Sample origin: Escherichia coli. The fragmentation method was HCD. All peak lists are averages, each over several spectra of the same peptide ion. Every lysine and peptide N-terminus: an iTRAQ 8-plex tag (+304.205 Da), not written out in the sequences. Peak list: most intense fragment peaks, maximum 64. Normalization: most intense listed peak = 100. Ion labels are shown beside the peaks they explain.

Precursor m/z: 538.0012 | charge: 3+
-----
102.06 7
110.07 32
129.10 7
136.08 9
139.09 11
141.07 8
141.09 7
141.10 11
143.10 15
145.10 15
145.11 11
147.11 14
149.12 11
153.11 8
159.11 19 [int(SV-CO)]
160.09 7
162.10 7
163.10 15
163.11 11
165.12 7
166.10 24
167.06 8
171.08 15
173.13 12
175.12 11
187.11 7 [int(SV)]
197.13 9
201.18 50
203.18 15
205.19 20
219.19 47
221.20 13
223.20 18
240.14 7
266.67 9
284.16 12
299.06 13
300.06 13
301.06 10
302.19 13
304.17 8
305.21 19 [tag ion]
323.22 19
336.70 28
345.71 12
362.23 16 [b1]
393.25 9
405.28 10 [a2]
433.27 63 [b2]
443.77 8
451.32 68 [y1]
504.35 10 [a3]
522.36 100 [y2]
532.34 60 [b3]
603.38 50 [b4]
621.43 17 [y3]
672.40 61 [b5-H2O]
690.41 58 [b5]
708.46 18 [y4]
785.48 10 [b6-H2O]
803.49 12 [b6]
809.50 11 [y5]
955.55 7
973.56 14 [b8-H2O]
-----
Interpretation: GAVASLTSVAK
ID confidence: near certain, 99%
Calculated monoisotopic mass: 1610.9817 Da
Share of listed intensity explained: 50%
Order not fixed by the main ion series: none